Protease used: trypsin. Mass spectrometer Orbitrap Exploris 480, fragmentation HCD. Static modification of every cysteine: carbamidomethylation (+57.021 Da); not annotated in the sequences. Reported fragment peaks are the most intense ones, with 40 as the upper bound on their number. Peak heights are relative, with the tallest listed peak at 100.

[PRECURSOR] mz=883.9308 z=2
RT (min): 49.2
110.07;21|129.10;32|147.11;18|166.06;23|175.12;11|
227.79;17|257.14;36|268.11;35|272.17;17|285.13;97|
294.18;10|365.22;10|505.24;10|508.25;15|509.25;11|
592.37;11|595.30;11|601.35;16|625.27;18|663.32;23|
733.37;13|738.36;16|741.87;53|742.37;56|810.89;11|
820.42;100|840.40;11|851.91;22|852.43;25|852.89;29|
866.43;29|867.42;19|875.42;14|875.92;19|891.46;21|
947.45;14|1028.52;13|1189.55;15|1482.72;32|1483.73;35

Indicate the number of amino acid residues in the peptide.
Peptide length = 16 residues.

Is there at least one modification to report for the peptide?
No, none.

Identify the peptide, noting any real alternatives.
FHPDKNHAPGATEAFK - high

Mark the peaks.
110.07 imm(H); 129.10 y1-H2O; 147.11 y1; 257.14 a2; 285.13 b2; 294.18 y2; 365.22 y3; 663.32 int(PDKNHA); 733.37 y14-NH3(2+); 741.87 y14(2+); 742.37 y14(2+) 13C; 810.89 b15(2+); 820.42 y8; 875.42 p-NH3(2+); 875.92 p-NH3(2+) 13C; 891.46 y9; 947.45 b8; 1028.52 y10; 1482.72 y14; 1483.73 y14 13C

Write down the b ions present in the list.
b2, b8 and b15.

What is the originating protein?
DnaJ homolog subfamily B member 12 (Dnajb12, Q9QYI4), residues 138 to 153.

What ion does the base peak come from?
The peak at m/z 820.42 is y8: the last 8 residues (PGATEAFK), charge 1+.

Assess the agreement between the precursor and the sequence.
Referenced to the computed m/z of 883.9341, the error is -3.7 ppm.